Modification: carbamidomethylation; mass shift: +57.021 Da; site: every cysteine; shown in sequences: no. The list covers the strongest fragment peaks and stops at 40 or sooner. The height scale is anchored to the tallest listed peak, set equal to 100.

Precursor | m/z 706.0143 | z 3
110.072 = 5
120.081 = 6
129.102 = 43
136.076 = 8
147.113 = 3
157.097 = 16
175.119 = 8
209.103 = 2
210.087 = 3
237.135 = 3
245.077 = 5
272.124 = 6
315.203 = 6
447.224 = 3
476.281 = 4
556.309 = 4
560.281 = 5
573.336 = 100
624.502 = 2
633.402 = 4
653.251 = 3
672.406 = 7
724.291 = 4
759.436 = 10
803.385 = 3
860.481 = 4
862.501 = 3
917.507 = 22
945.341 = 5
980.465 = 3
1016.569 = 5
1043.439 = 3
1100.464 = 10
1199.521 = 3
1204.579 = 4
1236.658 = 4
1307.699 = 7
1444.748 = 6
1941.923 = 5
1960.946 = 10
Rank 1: GVDEGDVHAGYVGTSVPTSLR
Confidence in the match: 99%
Mods: none; Matched intensity: 81%; Backbone bonds with an ion: 13 of 20; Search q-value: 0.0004; From protein: Eukaryotic release factor 3, putative (Tb11.02.4030, Q385F3); Location: 558-578; Organism: Trypanosoma brucei
Peak assignments:
175.119  y(1) +R
476.281  y(4) +TSL
573.336  y(5) +P
672.406  y(6) +V
759.436  y(7) +S
860.481  y(8) +T
917.507  y(9) +G
1016.569  y(10) +V
1236.658  y(12) +GY
1307.699  y(13) +A
1444.748  y(14) +H
980.465  y(19)++
157.097  b(2) +GV
272.124  b(3) +D
1100.464  b(11)
1199.521  b(12) +V
1941.923  b(20)
556.309  y(5)-NH3
129.102  a(2)
209.103  internal-HA
237.135  internal-VH
245.077  internal-DE
110.072  imm(H)
136.076  imm(Y)

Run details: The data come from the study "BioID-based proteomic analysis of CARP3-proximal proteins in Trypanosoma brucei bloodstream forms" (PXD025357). The sample analysed here came from Trypanosoma brucei. Sample details: material: cells; time: bloodstream form. Proteolytic enzyme: trypsin. Source instrument: Q Exactive. Note that fragments of known charge are reported as if singly charged.